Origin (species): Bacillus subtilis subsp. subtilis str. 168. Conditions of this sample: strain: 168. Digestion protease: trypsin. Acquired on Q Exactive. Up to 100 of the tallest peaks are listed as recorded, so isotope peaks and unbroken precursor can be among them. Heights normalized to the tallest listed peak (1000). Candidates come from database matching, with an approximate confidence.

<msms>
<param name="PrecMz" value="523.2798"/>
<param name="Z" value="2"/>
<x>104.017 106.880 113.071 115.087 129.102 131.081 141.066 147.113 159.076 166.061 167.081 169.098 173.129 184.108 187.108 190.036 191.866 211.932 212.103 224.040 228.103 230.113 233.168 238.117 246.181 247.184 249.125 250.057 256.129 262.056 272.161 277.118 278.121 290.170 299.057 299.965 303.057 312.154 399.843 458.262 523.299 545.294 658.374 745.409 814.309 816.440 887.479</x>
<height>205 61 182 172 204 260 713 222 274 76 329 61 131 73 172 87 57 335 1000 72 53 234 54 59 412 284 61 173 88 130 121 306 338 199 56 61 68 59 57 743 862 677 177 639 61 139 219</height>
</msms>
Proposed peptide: GTAASISPAE[+14.0157]K
Chance of being right: 90%
Chemical formula: C44H76N12O17
Monoisotopic mass: 1044.5451 Da
Neutral mass: 1044.545 Da
Residues the ladder does not order: G1-T2, P8-A9
What each peak is:
  129.102 y1-18
  131.081 a2
  141.066 b2-18
  147.113 y1
  159.076 b2
  169.098 internal PA
  212.103 b3-18
  230.113 b3
  238.117 internal SPA-18
  256.129 internal SPA
  272.161 y2-18
  290.170 y2
  312.154 internal PAE[+14.0157]
  458.262 y4
  545.294 y5
  658.374 y6
  745.409 y7
  816.440 y8
  887.479 y9